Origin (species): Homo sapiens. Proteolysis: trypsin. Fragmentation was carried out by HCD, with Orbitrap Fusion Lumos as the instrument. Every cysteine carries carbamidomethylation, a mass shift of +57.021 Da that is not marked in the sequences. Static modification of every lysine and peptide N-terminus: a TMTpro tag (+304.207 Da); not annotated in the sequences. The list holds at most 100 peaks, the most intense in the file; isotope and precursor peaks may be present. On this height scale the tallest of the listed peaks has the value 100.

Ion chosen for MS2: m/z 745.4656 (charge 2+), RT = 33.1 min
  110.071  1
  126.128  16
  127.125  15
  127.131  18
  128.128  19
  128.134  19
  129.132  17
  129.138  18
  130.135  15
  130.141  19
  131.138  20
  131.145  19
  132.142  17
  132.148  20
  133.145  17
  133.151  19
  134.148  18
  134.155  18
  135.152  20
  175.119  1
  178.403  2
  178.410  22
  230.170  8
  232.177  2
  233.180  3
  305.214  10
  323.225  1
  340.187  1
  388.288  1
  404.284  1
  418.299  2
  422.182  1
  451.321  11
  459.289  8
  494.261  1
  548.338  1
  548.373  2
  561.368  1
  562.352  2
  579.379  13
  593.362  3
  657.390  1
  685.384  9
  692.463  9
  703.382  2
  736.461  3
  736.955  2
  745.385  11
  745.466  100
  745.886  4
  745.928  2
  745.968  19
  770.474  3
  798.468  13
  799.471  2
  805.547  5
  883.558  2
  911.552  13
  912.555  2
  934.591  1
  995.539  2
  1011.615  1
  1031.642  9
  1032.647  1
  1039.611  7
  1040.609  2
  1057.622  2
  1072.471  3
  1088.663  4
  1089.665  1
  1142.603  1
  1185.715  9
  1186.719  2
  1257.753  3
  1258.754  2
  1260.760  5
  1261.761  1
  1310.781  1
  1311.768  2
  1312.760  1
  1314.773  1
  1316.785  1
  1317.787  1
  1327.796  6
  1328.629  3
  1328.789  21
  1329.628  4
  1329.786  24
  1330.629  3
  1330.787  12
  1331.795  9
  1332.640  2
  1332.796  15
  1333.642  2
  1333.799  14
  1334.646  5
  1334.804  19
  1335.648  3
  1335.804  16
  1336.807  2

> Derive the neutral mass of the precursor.
Neutral mass = 2 × (m/z − 1.00728) = 1488.917 Da.

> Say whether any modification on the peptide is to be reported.
Negative.

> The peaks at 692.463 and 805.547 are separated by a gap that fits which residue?
The peaks are 113.084 apart, matching leucine or isoleucine (L/I) with residue mass 113.084.

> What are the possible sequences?
PGPELIQK
Est. probability: 99%

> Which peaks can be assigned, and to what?
| m/z | ion |
|---|---|
| 745.466 | parent^2+ |
| 131.138 | tag reporter |
| 135.152 | tag reporter |
| 132.148 | tag reporter |
| 128.134 | tag reporter |
| 745.968 | parent^2+ isotope |
| 131.145 | tag reporter |
| 133.151 | tag reporter |
| 128.128 | tag reporter |
| 130.141 | tag reporter |
| 134.155 | tag reporter |
| 127.131 | tag reporter |
| 129.138 | tag reporter |
| 134.148 | tag reporter |
| 133.145 | tag reporter |
| 129.132 | tag reporter |
| 132.142 | tag reporter |
| 126.128 | tag reporter |
| 130.135 | tag reporter |
| 127.125 | tag reporter |
| 579.379 | y2 |
| 798.468 | b5 |
| 911.552 | b6 |
| 451.321 | y1 |
| 305.214 | cleaved tag |
| 1031.642 | y6 |
| 685.384 | b4 |
| 692.463 | y3 |
| 459.289 | b2 |
| 1039.611 | b7 |
| 805.547 | y4 |
| 1088.663 | y7 |
| 770.474 | a5 |
| 736.461 | parent-18^2+ |
| 912.555 | b6 isotope |
| 562.352 | y2-17 |
| 799.471 | b5 isotope |
| 883.558 | a6 |
| 1040.609 | b7 isotope |
| 657.390 | a4 |
| 1089.665 | y7 isotope |
| 1011.615 | a7 |
| 934.591 | y5 |
| 1032.647 | y6 isotope |
| 561.368 | y2-18 |
| 340.187 | int. PEL |